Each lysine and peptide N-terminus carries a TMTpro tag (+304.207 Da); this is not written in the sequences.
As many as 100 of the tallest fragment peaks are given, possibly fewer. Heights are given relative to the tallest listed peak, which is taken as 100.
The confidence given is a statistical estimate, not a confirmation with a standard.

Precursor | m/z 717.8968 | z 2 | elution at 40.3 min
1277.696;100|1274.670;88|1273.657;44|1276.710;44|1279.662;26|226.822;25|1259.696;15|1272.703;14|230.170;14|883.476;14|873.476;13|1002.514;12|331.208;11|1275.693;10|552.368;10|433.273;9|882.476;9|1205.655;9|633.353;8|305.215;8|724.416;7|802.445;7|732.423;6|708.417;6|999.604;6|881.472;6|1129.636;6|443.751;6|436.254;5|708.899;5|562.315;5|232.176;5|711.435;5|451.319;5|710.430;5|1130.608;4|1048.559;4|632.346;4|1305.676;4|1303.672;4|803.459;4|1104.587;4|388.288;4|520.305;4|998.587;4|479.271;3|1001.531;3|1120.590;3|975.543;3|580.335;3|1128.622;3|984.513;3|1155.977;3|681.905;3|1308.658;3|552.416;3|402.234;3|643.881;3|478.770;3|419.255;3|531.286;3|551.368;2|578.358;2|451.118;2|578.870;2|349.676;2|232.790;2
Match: QEAVATAEVGR
Match probability: 90%
Mods: only the fixed ones | Theoretical neutral mass: 1433.7799 Da | Cleavages seen: 8 of 10 | Protein match: Uncharacterized protein (Bd1797, Q6MM47) | Position in protein: 161-171 | Organism: Bdellovibrio bacteriovorus | Observed mass: 1433.779 Da
Marked peaks: 305.215: tag ion; 331.208: y3; 433.273: b1; 531.286: y5; 562.315: b2; 632.346: y6; 633.353: b3; 708.899: precursor-H2O++; 732.423: b4; 802.445: y8; 803.459: b5; 873.476: y9; 975.543: b7; 984.513: y10-H2O; 1002.514: y10; 1104.587: b8

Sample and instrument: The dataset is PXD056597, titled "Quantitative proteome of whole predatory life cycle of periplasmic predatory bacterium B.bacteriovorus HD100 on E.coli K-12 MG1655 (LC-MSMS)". Sampled organism(s): Bdellovibrio bacteriovorus HD100. The sample: strain: HD100 and K-12 MG1655; material: cell pellet; genotype: wild type; medium: Ca/HEPES buffer. Proteolysis: trypsin. The peptides were measured on Orbitrap Fusion Lumos.